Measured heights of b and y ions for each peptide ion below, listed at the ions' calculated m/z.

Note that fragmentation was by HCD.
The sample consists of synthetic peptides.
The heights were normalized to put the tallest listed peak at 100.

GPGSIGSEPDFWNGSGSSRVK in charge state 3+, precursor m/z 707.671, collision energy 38
	147.113 -> 16 [y1]
	155.081 -> 47 [b2]
	212.103 -> 31 [b3]
	246.181 -> 4 [y2]
	299.135 -> 22 [b4]
	360.704 -> 4 [y7(2+)]
	389.214 -> 4 [y8(2+)]
	402.282 -> 4 [y3]
	412.219 -> 10 [b5]
	446.236 -> 3 [y9(2+)]
	489.314 -> 10 [y4]
	539.275 -> 3 [y10(2+)]
	576.346 -> 12 [y5]
	612.810 -> 6 [y11(2+)]
	633.368 -> 46 [y6]
	670.323 -> 3 [y12(2+)]
	685.315 -> 9 [b8]
	718.849 -> 16 [y13(2+)]
	720.400 -> 31 [y7]
	777.421 -> 100 [y8]
	855.398 -> 3 [y16(2+)]
	891.464 -> 97 [y9]
	897.395 -> 15 [b10]
	1044.463 -> 7 [b11]
	1077.544 -> 34 [y10]
	1224.612 -> 18 [y11]
	1339.639 -> 6 [y12]
	1436.692 -> 19 [y13]

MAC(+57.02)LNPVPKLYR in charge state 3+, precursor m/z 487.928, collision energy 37
	175.119 -> 12 [y1]
	203.085 -> 6 [b2]
	338.182 -> 5 [y2]
	338.711 -> 10 [y5(2+)]
	363.116 -> 10 [b3]
	436.771 -> 5 [y7(2+)]
	451.266 -> 7 [y3]
	476.200 -> 2 [b4]
	493.793 -> 3 [y8(2+)]
	579.361 -> 6 [y4]
	590.242 -> 8 [b5]
	630.350 -> 1 [y10(2+)]
	676.414 -> 100 [y5]
	687.295 -> 1 [b6]
	775.482 -> 5 [y6]
	872.535 -> 55 [y7]
	986.578 -> 21 [y8]
	1099.662 -> 6 [y9]

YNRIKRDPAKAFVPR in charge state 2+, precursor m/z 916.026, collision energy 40
	175.119 -> 12 [y1]
	272.172 -> 26 [y2]
	278.114 -> 7 [b2]
	371.240 -> 4 [y3]
	434.215 -> 12 [b3]
	473.764 -> 6 [b7(2+)]
	518.309 -> 4 [y4]
	547.299 -> 2 [b4]
	557.809 -> 2 [b9(2+)]
	589.346 -> 4 [y5]
	621.857 -> 4 [b10(2+)]
	657.375 -> 5 [b11(2+)]
	675.394 -> 7 [b5]
	699.422 -> 2 [y12(2+)]
	730.910 -> 10 [b12(2+)]
	777.473 -> 2 [y13(2+)]
	780.444 -> 8 [b13(2+)]
	788.478 -> 4 [y7]
	828.970 -> 1 [b14(2+)]
	831.495 -> 9 [b6]
	834.494 -> 1 [y14(2+)]
	885.531 -> 100 [y8]
	946.522 -> 14 [b7]
	1000.557 -> 10 [y9]
	1114.612 -> 2 [b9]
	1242.707 -> 1 [b10]

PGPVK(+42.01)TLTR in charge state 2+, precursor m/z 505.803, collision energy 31
	155.081 -> 21 [b2]
	175.119 -> 6 [y1]
	252.134 -> 3 [b3]
	276.167 -> 5 [y2]
	330.706 -> 1 [y5(2+)]
	351.203 -> 6 [b4]
	368.224 -> 2 [b7(2+)]
	380.240 -> 3 [y6(2+)]
	389.251 -> 5 [y3]
	428.766 -> 100 [y7(2+)]
	457.277 -> 31 [y8(2+)]
	490.298 -> 25 [y4]
	521.308 -> 6 [b5]
	622.356 -> 1 [b6]
	660.404 -> 48 [y5]
	759.472 -> 20 [y6]
	856.525 -> 31 [y7]
	913.547 -> 54 [y8]

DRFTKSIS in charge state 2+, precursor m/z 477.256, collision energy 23
	106.050 -> 2 [y1]
	219.134 -> 15 [y2]
	272.135 -> 4 [b2]
	306.166 -> 4 [y3]
	324.677 -> 4 [b5(2+)]
	368.193 -> 12 [b6(2+)]
	419.743 -> 52 [y7(2+)]
	424.735 -> 100 [b7(2+)]
	520.251 -> 10 [b4]
	648.346 -> 45 [b5]
	682.377 -> 3 [y6]
	735.378 -> 19 [b6]

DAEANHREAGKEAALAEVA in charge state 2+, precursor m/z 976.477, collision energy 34
	187.071 -> 32 [b2]
	189.123 -> 11 [y2]
	316.114 -> 41 [b3]
	387.151 -> 16 [b4]
	501.194 -> 6 [b5]
	590.279 -> 20 [b11(2+)]
	638.253 -> 13 [b6]
	654.800 -> 24 [b12(2+)]
	690.319 -> 53 [b13(2+)]
	725.837 -> 100 [b14(2+)]
	782.379 -> 79 [b15(2+)]
	794.354 -> 19 [b7]
	817.898 -> 49 [b16(2+)]
	882.419 -> 69 [b17(2+)]
	918.964 -> 5 [y18(2+)]
	923.397 -> 20 [b8]
	931.953 -> 30 [b18(2+)]
	994.434 -> 19 [b9]
	1051.455 -> 18 [b10]
	1179.550 -> 11 [b11]
	1308.593 -> 9 [b12]
	1379.630 -> 4 [b13]

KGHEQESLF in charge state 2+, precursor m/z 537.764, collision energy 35
	166.086 -> 100 [y1]
	186.124 -> 3 [b2]
	279.170 -> 23 [y2]
	290.646 -> 7 [b5(2+)]
	323.183 -> 13 [b3]
	355.167 -> 22 [b6(2+)]
	366.202 -> 1 [y3]
	398.683 -> 97 [b7(2+)]
	452.225 -> 12 [b4]
	455.225 -> 19 [b8(2+)]
	580.284 -> 9 [b5]
	709.326 -> 15 [b6]
	796.358 -> 54 [b7]
	909.442 -> 25 [b8]

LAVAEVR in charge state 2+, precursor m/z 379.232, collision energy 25
	175.119 -> 3 [y1]
	185.128 -> 37 [b2]
	274.187 -> 15 [y2]
	284.197 -> 4 [b3]
	287.171 -> 8 [y5(2+)]
	403.230 -> 11 [y3]
	474.267 -> 51 [y4]
	573.336 -> 100 [y5]
	644.373 -> 45 [y6]

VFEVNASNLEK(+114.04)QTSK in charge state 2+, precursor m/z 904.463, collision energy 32
	147.113 -> 7 [y1]
	234.145 -> 16 [y2]
	247.144 -> 90 [b2]
	335.193 -> 19 [y3]
	376.187 -> 100 [b3]
	463.251 -> 17 [y4]
	475.255 -> 7 [b4]
	589.298 -> 7 [b5]
	660.335 -> 9 [b6]
	705.389 -> 37 [y5]
	716.873 -> 8 [y12(2+)]
	834.432 -> 35 [y6]
	947.516 -> 26 [y7]
	974.494 -> 6 [b9]
	1061.559 -> 26 [y8]
	1148.591 -> 70 [y9]
	1219.628 -> 51 [y10]
	1333.671 -> 79 [y11]
	1432.739 -> 20 [y12]
	1561.782 -> 13 [y13]

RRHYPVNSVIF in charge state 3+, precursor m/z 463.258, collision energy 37
	166.086 -> 67 [y1]
	225.638 -> 1 [b3(2+)]
	279.170 -> 10 [y2]
	307.169 -> 6 [b4(2+)]
	313.210 -> 4 [b2]
	355.696 -> 5 [b5(2+)]
	405.230 -> 20 [b6(2+)]
	450.268 -> 2 [b3]
	462.252 -> 74 [b7(2+)]
	505.768 -> 100 [b8(2+)]
	555.302 -> 29 [b9(2+)]
	611.844 -> 2 [b10(2+)]
	613.332 -> 3 [b4]
	809.453 -> 1 [b6]
	923.496 -> 2 [b7]
	1010.528 -> 2 [b8]
	1109.596 -> 2 [b9]

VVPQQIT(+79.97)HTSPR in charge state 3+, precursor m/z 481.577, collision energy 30
	175.119 -> 6 [y1]
	199.144 -> 37 [b2]
	272.172 -> 15 [y2]
	299.159 -> 2 [y5(2+)]
	359.204 -> 19 [y3]
	460.251 -> 31 [y4]
	510.237 -> 2 [y8(2+)]
	597.310 -> 21 [y5]
	622.793 -> 100 [y10(2+)]
	672.327 -> 2 [y11(2+)]
	778.324 -> 2 [y6]
	891.408 -> 3 [y7]
	1019.467 -> 2 [y8]

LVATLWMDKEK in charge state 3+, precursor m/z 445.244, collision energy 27
	147.113 -> 6 [y1]
	213.160 -> 22 [b2]
	276.155 -> 4 [y2]
	385.245 -> 2 [b4]
	404.250 -> 10 [y3]
	418.702 -> 11 [y6(2+)]
	475.244 -> 26 [y7(2+)]
	519.277 -> 14 [y4]
	525.768 -> 20 [y8(2+)]
	561.287 -> 100 [y9(2+)]
	610.821 -> 29 [y10(2+)]
	650.318 -> 38 [y5]
	836.397 -> 55 [y6]
	949.481 -> 21 [y7]
	1050.529 -> 6 [y8]